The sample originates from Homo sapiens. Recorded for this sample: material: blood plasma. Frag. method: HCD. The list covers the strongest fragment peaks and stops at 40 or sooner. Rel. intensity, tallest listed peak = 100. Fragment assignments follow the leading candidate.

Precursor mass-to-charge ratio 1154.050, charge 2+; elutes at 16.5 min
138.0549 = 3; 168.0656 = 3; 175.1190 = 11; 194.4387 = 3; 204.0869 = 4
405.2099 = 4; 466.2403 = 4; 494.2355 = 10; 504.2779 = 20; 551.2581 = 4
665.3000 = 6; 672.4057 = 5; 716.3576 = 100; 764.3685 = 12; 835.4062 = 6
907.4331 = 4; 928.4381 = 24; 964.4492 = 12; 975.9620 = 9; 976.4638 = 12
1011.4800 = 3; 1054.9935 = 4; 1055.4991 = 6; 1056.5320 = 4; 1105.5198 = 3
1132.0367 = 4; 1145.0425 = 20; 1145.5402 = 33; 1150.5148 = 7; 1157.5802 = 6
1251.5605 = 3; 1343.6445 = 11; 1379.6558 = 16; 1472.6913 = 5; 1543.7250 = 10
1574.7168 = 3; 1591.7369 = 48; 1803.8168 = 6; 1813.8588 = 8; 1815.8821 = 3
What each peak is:
ion	m/z
y1	175.1190
y3	405.2099
a5	466.2403
b5	494.2355
y4	504.2779
b6	551.2581
b7	665.3000
y6	716.3576
b8	764.3685
b9	835.4062
y17++	907.4331
y8	928.4381
b10	964.4492
y18++	975.9620
y18++ isotope	976.4638
y19++	1011.4800
y20++	1054.9935
y20++ isotope	1055.4991
y9	1056.5320
y21++	1105.5198
parent-H2O++	1145.0425
parent-NH3++	1145.5402
b12	1150.5148
y10	1157.5802
b13	1251.5605
y12	1343.6445
b14	1379.6558
y13	1472.6913
y14	1543.7250
b16-NH3	1574.7168
b16	1591.7369
b18	1803.8168
y17	1813.8588
Peptide: PTSAHGNVAEGETKPDPDVTER (0.99)
Molecular formula: C95H151N29O38 | Matched intensity: 95% | Cleavages seen: 17 of 21 | Source protein: Hemopexin (HPX, P02790) | Location: 28-49 | Organism: Homo sapiens | Observed mass: 2306.085 Da | Order not shown by the fragments: G11-E12, P15-D16, P17-D18, T20-E21